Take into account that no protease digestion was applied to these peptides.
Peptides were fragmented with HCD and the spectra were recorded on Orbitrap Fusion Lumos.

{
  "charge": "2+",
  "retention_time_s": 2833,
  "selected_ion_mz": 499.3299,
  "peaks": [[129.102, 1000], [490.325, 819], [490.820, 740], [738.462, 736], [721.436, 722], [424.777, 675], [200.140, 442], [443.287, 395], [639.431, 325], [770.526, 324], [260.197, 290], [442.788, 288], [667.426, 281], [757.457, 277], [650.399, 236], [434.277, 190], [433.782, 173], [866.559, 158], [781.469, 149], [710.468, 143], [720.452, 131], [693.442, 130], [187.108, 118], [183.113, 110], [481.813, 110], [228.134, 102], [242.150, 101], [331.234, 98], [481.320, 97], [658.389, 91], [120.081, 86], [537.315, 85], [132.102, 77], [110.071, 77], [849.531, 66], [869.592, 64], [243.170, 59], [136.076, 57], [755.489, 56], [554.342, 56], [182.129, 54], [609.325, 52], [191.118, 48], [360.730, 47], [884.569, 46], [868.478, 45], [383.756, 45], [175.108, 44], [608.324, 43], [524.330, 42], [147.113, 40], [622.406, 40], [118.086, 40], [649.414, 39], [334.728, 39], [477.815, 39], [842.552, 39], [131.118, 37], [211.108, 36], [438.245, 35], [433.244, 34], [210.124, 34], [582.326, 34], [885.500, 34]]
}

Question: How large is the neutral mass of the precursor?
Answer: 996.645 Da, i.e. (m/z − 1.00728) × 2.

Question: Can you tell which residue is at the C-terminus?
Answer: L/I = leucine or isoleucine.

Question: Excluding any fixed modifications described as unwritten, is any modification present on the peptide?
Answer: No, there is none to report.

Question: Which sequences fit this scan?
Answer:
1) QVARVLAKL - 99%

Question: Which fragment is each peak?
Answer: 132.102 is y1+, 260.197 is y2+, 331.234 is y3+, 770.526 is y7+, 869.592 is y8+, 228.134 is b2+, 554.342 is b5+, 667.426 is b6+, 738.462 is b7+, 866.559 is b8+, 433.782 is b8++, 243.170 is y2-NH3+, 210.124 is b2-H2O+, 211.108 is b2-NH3+, 438.245 is b4-NH3+, 537.315 is b5-NH3+, 649.414 is b6-H2O+, 650.399 is b6-NH3+, 720.452 is b7-H2O+, 721.436 is b7-NH3+, 360.730 is b7-H2O++, 849.531 is b8-NH3+, 424.777 is b8-H2O++, 200.140 is a2+, 639.431 is a6+, 710.468 is a7+, 490.325 is p-H2O++, 490.820 is p-NH3++